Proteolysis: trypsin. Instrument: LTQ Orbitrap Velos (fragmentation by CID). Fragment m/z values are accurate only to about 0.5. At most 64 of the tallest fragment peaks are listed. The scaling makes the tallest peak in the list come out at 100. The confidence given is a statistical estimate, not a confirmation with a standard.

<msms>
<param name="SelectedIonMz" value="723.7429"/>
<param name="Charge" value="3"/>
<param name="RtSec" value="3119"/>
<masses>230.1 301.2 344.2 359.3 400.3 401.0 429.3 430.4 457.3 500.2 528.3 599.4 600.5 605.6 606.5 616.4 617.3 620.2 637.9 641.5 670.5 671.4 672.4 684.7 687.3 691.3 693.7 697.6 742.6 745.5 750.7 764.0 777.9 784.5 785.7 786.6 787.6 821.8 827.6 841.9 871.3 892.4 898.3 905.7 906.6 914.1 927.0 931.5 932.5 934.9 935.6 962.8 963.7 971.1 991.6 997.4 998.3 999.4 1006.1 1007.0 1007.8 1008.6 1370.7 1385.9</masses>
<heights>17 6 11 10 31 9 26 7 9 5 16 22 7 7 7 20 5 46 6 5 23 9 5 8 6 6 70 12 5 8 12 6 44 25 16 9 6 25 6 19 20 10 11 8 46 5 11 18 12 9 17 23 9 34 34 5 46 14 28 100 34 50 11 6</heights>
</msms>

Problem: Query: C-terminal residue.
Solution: R, that is, arginine.

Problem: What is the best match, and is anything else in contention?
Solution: (tmt)-AQVAANPK(tmt)WEQELAR 0.99

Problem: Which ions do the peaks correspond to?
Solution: 301.2 (b1), 359.3 (y3), 429.3 (b2), 430.4 (b2 iso1), 528.3 (b3), 599.4 (b4), 600.5 (b4 iso1), 616.4 (y5), 617.3 (y5 iso1), 620.2 (b8++), 670.5 (b5), 671.4 (b5 iso1), 693.7 (y9++), 745.5 (y6), 750.7 (y10++), 777.9 (b10++), 784.5 (b6), 785.7 (b6 iso1), 821.8 (y12++), 841.9 (b11++), 871.3 (y13++), 931.5 (y7), 932.5 (y7 iso1), 934.9 (y14++), 962.8 (b13++), 998.3 (b14++), 1385.9 (y9)

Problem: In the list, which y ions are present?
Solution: y3, y5, y6, y7, y9, y10, y12, y13 and y14.